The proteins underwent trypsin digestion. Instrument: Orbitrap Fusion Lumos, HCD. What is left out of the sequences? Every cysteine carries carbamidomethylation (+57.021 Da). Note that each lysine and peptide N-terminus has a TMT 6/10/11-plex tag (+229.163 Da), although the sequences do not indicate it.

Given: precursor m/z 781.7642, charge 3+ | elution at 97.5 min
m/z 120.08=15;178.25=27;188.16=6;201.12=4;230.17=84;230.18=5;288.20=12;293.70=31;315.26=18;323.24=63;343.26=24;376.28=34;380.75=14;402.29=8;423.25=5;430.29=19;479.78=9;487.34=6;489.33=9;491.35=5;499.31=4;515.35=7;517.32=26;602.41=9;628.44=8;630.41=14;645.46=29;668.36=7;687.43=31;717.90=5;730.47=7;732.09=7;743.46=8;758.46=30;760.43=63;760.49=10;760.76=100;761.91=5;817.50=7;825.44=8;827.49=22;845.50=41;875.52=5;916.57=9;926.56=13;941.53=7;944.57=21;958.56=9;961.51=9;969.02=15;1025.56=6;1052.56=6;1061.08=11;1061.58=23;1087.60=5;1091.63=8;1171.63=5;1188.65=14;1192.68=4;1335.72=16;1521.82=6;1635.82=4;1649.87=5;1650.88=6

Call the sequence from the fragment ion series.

Precursor: m/z 781.7642; charge: 3+; neutral mass: 2342.271 Da.

With water plus a proton (19.018) as the starting point, the y ladder from the C-terminus reads:
y1 376.28: +357.26 = K(+229.16)
y3 645.46: +269.18 = possibly L/I + R (order not shown)
y4 760.49: +115.03 = D
y5 875.52: +115.03 = D
The last y ion falls 1467.76 short of MH+, which corresponds to an unassigned stretch

Beginning at a proton (1.007), read the b ions from the N-terminus:
b1 343.26: +342.25 = L/I with the terminal +229.16
b2 430.29: +87.03 = S
b3 517.32: +87.03 = S
b4 630.41: +113.09 = L/I
b5 687.43: +57.02 = G
b6 758.46: +71.03 = A
b7 845.50: +87.04 = S
b8 944.57: +99.07 = V
b9 1091.63: +147.06 = F
b10 1192.68: +101.05 = T

Joining the ladders at b 1192.68 and y 875.52: 276.09 = possibly E + M(+15.99) (order not shown)

Result: LSSLGASVFT[276.09 Da]DD[269.18 Da]K, incomplete where a mass is shown. Leu and Ile weigh the same, so both are written L.

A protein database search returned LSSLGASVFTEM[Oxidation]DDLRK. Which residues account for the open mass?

EM[Oxidation] accounts for the 276.09 gap (calc. 276.078).
LR accounts for the 269.18 gap (calc. 269.185).
The whole peptide comes to 2342.256 Da, against 2342.271 measured.

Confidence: very strong, 99%
Annotation:
- 376.28: y1 +K
- 645.46: y3 +LR
- 323.24: y3²⁺
- 760.49: y4 +D
- 380.75: y4²⁺
- 875.52: y5 +D
- 343.26: b1 +L
- 430.29: b2 +S
- 517.32: b3 +S
- 630.41: b4 +L
- 687.43: b5 +G
- 758.46: b6 +A
- 845.50: b7 +S
- 944.57: b8 +V
- 1091.63: b9 +F
- 1192.68: b10 +T
- 515.35: y2-NH3
- 628.44: y3-NH3
- 743.46: y4-NH3
- 958.56: y6-CH4SO
- 1087.60: y7-CH4SO
- 1188.65: y8-CH4SO
- 1335.72: y9-CH4SO
- 1521.82: y11-CH4SO
- 499.31: b3-H2O
- 827.49: b7-H2O
- 926.56: b8-H2O
- 315.26: a1
- 402.29: a2
- 489.33: a3
- 602.41: a4
- 730.47: a6
- 817.50: a7
- 916.57: a8
- 760.43: prec-CH4SO³⁺
- 201.12: internal SL
- 120.08: imm(F)
- 230.17: intact tag
- 760.76: prec-CH4SO³⁺ M+1